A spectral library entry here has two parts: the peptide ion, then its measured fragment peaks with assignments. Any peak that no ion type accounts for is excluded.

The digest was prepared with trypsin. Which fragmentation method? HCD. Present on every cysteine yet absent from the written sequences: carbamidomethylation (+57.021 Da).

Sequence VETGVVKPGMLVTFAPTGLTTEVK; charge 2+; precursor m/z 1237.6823
(258.14, 1000) [int TGV]
(486.25, 917) [b5]
(945.52, 866) [y9]
(387.19, 778) [b4]
(357.21, 743) [y3-H2O]
(458.26, 645) [y4-H2O]
(228.17, 588) [y2-H2O]
(229.12, 585) [b2]
(399.20, 535) [int PGML]
(369.18, 465) [b4-H2O]
(286.12, 420) [int PGM]
(1761.93, 410) [y17]
(246.18, 393) [y2]
(498.27, 354) [int PGMLV]
(468.25, 335) [b5-H2O]
(201.12, 264) [a2]
(359.19, 234) [a4]
(256.13, 230) [int PTG]
(330.17, 209) [b3]
(238.12, 196) [int PTG-H2O]
(927.51, 196) [y9-H2O]
(1743.94, 192) [y17-H2O]
(171.11, 183) [int GL]
(747.43, 172) [y7]
(1016.56, 170) [y10]
(199.11, 164) [int PT]
(231.10, 161) [int ET]
(585.32, 158) [b6]
(240.13, 154) [int TGV-H2O]
(577.31, 150) [y5]
(256.17, 149) [int GVV]
(1363.72, 141) [y13]
(476.27, 135) [y4]
(567.32, 127) [b6-H2O]
(414.22, 126) [int KPGM]
(312.16, 122) [b3-H2O]
Chance of being right: 0.98